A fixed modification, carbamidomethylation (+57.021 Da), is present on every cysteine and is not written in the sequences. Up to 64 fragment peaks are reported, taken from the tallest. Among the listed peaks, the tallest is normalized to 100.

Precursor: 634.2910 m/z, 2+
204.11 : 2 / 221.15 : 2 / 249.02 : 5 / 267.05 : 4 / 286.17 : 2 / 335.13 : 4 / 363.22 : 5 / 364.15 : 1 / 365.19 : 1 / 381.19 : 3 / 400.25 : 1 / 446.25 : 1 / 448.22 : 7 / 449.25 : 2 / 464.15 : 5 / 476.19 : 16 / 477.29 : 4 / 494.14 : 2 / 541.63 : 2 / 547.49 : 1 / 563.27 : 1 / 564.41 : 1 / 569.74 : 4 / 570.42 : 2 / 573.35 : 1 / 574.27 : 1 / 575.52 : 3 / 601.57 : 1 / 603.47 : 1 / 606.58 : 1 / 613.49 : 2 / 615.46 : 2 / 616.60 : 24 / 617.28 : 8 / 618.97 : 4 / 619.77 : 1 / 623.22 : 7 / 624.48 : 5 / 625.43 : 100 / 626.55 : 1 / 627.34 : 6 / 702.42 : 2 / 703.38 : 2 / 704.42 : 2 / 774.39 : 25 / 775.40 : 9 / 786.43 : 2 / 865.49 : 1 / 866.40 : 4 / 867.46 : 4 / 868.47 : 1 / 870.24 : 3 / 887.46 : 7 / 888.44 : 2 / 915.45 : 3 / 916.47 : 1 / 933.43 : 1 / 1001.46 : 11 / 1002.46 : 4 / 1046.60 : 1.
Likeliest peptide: EHNIFYEMGK (secure)
Mods: none | Calculated mass: 1266.5703 Da | Mass error: -2.3 ppm | Intensity explained: 68% | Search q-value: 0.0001 | Neutral mass: 1266.567 Da
Assignments: 249.02 b2-H2O; 267.05 b2; 335.13 y3; 363.22 b3-H2O; 381.19 b3; 464.15 y4; 476.19 b4-H2O; 494.14 b4; 569.74 y9++; 623.22 b5-H2O; 625.43 parent-H2O++; 627.34 y5; 774.39 y6; 775.40 y6 13C; 786.43 b6-H2O; 887.46 y7; 888.44 y7 13C; 915.45 b7-H2O; 916.47 b7-H2O 13C; 933.43 b7; 1001.46 y8; 1002.46 y8 13C

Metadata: The sample originates from Trypanosoma brucei brucei TREU927. Proteins were cut into peptides with trypsin. MS used: LTQ Orbitrap Elite. Fragment tolerance: 0.5 m/z.